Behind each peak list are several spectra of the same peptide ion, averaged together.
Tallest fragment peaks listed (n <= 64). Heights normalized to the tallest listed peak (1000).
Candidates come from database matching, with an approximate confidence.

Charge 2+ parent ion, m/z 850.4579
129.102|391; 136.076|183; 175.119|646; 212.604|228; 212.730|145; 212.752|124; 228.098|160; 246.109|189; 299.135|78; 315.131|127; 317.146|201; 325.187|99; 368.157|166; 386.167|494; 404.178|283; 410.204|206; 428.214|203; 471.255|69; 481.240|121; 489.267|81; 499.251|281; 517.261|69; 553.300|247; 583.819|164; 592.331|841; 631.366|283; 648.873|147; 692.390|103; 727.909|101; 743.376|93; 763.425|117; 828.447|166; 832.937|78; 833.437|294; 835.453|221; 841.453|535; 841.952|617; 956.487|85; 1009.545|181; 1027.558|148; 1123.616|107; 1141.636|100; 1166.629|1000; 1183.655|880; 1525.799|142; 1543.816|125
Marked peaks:
175.119 y1
631.366 y5
1183.655 y10
592.331 y10²⁺
648.873 y11²⁺
692.390 y12²⁺
727.909 y13²⁺
246.109 b3
317.146 b4
404.178 b5
517.261 b6
1525.799 b15
743.376 y6-NH3
956.487 y8-NH3
1166.629 y10-NH3
583.819 y10-NH3²⁺
228.098 b3-H2O
299.135 b4-H2O
386.167 b5-H2O
499.251 b6-H2O
489.267 a6
841.952 parent-NH3²⁺
325.187 int(PLN)
428.214 int(VEAQ)
553.300 int(PLNVE)
Possible sequences:
1. SSAASIPLNVEAQTRR, 90%
PTMs: none
Molecular formula: C70H122N24O25
Theoretical neutral mass: 1698.9013 Da
Matched intensity: 66%
Backbone bonds with an ion: 6 of 15
Organism: Escherichia coli

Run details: Species of origin: Escherichia coli. Fragmentation technique: HCD.